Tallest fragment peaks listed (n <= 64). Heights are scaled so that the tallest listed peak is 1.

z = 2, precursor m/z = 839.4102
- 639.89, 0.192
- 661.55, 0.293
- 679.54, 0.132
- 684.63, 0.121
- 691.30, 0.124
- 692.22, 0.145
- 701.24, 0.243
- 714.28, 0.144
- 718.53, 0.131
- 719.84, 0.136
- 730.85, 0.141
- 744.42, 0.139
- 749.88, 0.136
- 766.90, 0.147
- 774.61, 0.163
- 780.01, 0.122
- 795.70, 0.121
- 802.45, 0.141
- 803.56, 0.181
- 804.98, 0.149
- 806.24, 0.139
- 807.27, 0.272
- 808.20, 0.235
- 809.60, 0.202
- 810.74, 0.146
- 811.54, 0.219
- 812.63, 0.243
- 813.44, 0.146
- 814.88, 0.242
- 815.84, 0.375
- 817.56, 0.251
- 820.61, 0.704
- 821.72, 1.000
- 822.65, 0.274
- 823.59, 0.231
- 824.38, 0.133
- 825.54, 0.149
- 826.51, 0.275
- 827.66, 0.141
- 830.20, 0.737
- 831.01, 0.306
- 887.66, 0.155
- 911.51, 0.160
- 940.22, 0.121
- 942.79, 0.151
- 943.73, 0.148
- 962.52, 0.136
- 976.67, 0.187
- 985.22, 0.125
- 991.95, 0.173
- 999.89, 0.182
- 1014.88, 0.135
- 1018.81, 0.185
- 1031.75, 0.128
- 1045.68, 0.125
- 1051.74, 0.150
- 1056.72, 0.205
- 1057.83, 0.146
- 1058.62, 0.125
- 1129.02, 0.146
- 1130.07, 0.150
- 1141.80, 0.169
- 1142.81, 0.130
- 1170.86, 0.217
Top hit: YNTENGGPALEGLTNK
Chance of being right: 90%
Monoisotopic mass: 1676.8006 Da; Error: +3.1 ppm; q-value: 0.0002; Observed mass: 1676.806 Da
Fragment ions:
m/z 661.55: y6
m/z 679.54: b6
m/z 718.53: b7-H2O
m/z 774.61: y7
m/z 830.20: precursor-H2O^2
m/z 942.79: y9
m/z 1056.72: y11
m/z 1057.83: y11 isotope
m/z 1170.86: y12

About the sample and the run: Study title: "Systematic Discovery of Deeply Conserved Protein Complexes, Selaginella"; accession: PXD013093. Taxon: Selaginella moellendorffii. Recorded for this sample: run type: fraction series; material: green tissue; extract: native protein extract, size exclusion chromatography; fraction: SEC fraction 12. Digestion: trypsin. The experiment used Orbitrap Fusion Lumos as its mass spectrometer. Expect fragment mass errors of up to 0.5 m/z.